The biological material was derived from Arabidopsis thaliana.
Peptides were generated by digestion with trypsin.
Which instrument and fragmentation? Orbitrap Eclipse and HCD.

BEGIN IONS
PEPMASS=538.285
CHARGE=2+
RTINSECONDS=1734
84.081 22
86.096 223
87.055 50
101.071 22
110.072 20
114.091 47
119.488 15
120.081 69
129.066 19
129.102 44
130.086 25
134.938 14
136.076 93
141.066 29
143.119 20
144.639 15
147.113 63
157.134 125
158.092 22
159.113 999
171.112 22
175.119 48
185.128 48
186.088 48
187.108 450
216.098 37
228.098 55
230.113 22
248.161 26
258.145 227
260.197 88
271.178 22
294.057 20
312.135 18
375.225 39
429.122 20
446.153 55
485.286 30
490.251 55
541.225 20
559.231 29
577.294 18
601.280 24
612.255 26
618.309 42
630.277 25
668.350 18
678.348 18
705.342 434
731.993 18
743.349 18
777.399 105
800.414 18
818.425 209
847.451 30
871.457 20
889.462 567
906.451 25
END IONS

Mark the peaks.
84.08 (Imm-K-NH3); 86.10 (Imm-L/I); 101.07 (Imm-Q); 129.10 (y1-H2O); 130.09 (y1-NH3); 143.12 (internal VA-CO); 147.11 (y1); 157.13 (internal AL-CO); 159.11 (a2); 171.11 (internal VA); 185.13 (internal AL); 187.11 (b2); 216.10 (internal SQ); 258.15 (b3); 260.20 (y2); 375.23 (y3); 446.15 (internal SQDD); 490.25 (y4); 601.28 (y5-NH3); 618.31 (y5); 705.34 (y6); 800.41 (y7-H2O); 818.43 (y7); 871.46 (y8-H2O); 889.46 (y8)

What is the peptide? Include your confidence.
1. SVALSQDDLK, probability 0.99

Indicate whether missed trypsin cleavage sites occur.
No missed cleavages.